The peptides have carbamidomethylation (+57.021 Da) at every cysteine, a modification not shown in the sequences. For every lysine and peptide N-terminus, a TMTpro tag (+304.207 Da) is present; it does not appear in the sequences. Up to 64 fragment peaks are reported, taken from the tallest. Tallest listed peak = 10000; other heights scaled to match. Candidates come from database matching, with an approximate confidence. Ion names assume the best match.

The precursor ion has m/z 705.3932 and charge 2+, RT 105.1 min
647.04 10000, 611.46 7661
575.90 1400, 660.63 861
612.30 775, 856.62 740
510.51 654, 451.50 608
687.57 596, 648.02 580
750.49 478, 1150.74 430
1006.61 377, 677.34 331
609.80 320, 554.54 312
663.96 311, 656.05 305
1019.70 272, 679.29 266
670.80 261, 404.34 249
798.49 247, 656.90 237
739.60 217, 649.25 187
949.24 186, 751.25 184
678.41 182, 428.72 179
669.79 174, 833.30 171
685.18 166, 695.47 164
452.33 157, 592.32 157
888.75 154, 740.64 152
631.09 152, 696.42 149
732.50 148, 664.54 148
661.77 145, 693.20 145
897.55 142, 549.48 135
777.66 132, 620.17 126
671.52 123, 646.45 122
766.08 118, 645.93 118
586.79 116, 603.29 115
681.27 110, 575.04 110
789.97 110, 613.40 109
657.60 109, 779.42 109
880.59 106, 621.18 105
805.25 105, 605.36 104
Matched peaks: 554.54 -> y5, 750.49 -> y7 +PV, 1006.61 -> y11, 404.34 -> b1 +V, 660.63 -> b5, 856.62 -> b7 +PV, 1019.70 -> b8 +Y, 1150.74 -> b9 +M, 739.60 -> b6-H2O, 661.77 -> b5 M+1
Proposed sequence: VGAGAPVYMAAV, probability 90%
PTMs: only the fixed ones
Formula: C58[13C]7H105N13[15N]2O17S
Calculated mass: 1408.7709 Da
Bond coverage: 5 of 11
Neutral mass: 1408.772 Da

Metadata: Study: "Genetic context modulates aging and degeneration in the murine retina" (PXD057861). Organism(s): Mus musculus. Experimental condition: material: retina; mixed conditions: nine mouse strains at 4, 12 and 18 months, both sexes, plus pooled carrier channel. Proteins were cut into peptides with trypsin. Mass spectrometer: Orbitrap Eclipse. Fragmentation method: CID. MS2 resolution: low (0.5 m/z tolerance).